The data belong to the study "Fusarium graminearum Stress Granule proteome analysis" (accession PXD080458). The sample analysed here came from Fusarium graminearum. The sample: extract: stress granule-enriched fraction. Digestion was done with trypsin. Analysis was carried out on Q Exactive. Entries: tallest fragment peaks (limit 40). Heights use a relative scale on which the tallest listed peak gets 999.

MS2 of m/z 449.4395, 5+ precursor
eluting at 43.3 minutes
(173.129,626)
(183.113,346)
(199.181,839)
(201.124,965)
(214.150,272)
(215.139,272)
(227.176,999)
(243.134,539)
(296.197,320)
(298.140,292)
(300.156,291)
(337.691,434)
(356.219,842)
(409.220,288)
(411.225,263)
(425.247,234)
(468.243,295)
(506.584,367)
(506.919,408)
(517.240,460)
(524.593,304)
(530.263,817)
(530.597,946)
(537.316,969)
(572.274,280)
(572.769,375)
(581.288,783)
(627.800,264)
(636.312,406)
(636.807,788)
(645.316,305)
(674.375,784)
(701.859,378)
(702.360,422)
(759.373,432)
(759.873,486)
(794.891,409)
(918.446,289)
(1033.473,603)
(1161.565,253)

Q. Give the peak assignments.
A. y4 537.316, y5 674.375, y5^2 337.691, y7 918.446, y8 1033.473, y8^2 517.240, y9 1161.565, y9^2 581.288, y10^2 645.316, y11^2 701.859, y11^3 468.243, y12^2 759.373, y12^3 506.584, y13^2 794.891, y13^3 530.263, b2 227.176, b3 356.219, y9-17^2 572.769, y10-18^2 636.312, y10-17^2 636.807, a2 199.181, int. SL-28 173.129, int. SL-18 183.113, int. SL 201.124, int. LE-28 215.139, int. LE 243.134, int. LAD 300.156, y12^3 13C 506.919, y13^3 13C 530.597, y11^2 13C 702.360, y12^2 13C 759.873

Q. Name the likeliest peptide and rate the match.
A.
1. ILEVSLADLQKDEDHSFRK [almost certain, 99%]